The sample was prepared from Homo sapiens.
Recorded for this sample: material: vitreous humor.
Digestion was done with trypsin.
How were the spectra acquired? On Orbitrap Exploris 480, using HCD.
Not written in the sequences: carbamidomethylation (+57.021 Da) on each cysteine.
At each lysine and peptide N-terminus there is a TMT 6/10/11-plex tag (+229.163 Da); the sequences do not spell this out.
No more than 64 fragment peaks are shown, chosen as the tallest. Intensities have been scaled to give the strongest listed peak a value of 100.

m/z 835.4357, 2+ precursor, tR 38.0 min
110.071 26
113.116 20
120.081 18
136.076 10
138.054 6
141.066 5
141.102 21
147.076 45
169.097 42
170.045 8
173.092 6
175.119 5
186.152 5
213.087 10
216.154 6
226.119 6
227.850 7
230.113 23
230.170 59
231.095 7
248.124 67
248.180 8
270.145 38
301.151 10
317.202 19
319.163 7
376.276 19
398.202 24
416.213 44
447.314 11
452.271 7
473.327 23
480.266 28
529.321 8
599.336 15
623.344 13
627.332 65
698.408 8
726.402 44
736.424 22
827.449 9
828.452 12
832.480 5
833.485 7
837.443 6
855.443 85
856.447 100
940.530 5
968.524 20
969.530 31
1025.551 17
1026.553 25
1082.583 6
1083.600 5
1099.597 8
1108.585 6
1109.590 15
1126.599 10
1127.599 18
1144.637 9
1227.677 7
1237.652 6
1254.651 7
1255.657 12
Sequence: SYFVELGTQPATQ
Certainty: high
Calculated mass: 1668.8562 Da
Cleavages seen: 12 of 12
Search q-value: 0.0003
Protein: Apolipoprotein A-II (APOA2, P02652)
Taxon: Homo sapiens
Cleavage: one end was not made by the enzyme
Order not shown by the fragments: none
Peak labels: {"120.08": "immonium F", "136.08": "immonium Y", "141.10": "int(PA-CO)", "147.08": "y1", "169.10": "int(PA)", "173.09": "int(AT)", "226.12": "int(QP)", "230.11": "y2-H2O", "230.17": "whole tag", "231.10": "y2-NH3", "248.12": "y2", "270.15": "int(PAT)", "301.15": "y3-H2O", "317.20": "b1", "319.16": "y3", "398.20": "y4-H2O", "416.21": "y4", "452.27": "a2", "480.27": "b2", "599.34": "a3", "627.33": "b3", "698.41": "a4", "726.40": "b4", "827.45": "a5", "855.44": "b5", "940.53": "a6", "968.52": "b6", "1025.55": "b7", "1108.59": "b8-H2O", "1126.60": "b8", "1254.65": "b9"}